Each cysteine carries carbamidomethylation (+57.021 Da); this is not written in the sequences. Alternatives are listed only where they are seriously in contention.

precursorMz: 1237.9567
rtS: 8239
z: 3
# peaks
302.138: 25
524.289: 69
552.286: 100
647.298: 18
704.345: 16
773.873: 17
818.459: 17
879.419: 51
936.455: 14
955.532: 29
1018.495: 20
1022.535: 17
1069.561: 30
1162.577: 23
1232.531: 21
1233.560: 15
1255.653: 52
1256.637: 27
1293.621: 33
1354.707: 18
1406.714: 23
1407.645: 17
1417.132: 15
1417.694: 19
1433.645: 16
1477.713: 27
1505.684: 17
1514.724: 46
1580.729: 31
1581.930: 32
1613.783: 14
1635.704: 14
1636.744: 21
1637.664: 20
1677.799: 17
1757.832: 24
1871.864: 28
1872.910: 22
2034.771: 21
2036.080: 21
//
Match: SVDLHPTEPWMLASLYNGSVCVWNHETQTLVK
ID confidence: 0.90
Elemental formula: C166H251N43O50S2
Cleavages seen: 15 of 31
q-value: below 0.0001
Protein match: Coatomer subunit beta' (COPB2, P35606)
Protein positions: 20-51
Taxon: Homo sapiens
Observed mass: 3710.848 Da
Order not shown by the fragments: S1-D3, L4-H5, P6-E8, P9-M11, L12-A13, S14-L15, G18-S19, E26-K32
Ion assignments: 818.46 y7, 955.53 y8, 1069.56 y9, 1255.65 y10, 1354.71 y11, 1514.72 y12, 1613.78 y13, 1757.83 y15, 936.46 y16(2+), 302.14 b3, 552.29 b5, 879.42 b8, 647.30 b11(2+), 1477.71 b13, 1677.80 b15, 773.87 b14-H2O(2+)

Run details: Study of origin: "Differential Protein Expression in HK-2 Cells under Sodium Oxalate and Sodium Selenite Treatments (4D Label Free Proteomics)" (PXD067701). Sample from Homo sapiens. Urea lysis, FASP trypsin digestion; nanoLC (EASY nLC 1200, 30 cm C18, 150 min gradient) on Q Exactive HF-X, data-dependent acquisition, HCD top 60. Experimental condition: strain: HK-2; material: cells. For digestion, trypsin was used. The technique used to fragment the peptides was HCD.